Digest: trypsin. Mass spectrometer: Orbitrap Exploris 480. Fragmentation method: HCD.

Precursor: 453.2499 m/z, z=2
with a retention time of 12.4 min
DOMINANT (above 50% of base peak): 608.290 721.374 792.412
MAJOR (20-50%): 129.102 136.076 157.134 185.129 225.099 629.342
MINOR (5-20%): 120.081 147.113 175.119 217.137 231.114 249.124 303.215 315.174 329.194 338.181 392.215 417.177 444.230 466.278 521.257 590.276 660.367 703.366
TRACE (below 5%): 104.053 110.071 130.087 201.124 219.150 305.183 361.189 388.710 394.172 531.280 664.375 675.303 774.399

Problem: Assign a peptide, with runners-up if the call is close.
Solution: {"LALSESGTK": "confident, 99%"}

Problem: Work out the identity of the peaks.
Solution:
ion	m/z
y1	147.113
y3	305.183
y4	392.215
y5	521.257
y6	608.290
y7	721.374
y7^2	361.189
y8	792.412
b2	185.129
y1-H2O	129.102
y1-NH3	130.087
y6-H2O	590.276
y7-H2O	703.366
y8-H2O	774.399
a2	157.134
internal LS	201.124

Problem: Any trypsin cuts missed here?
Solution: Zero missed sites.

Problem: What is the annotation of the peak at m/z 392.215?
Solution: m/z 392.215 is labelled y4, which refers to the last 4 residues (SGTK), charge 1+.

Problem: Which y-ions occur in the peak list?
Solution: y1, y3, y4, y5, y6, y7 and y8.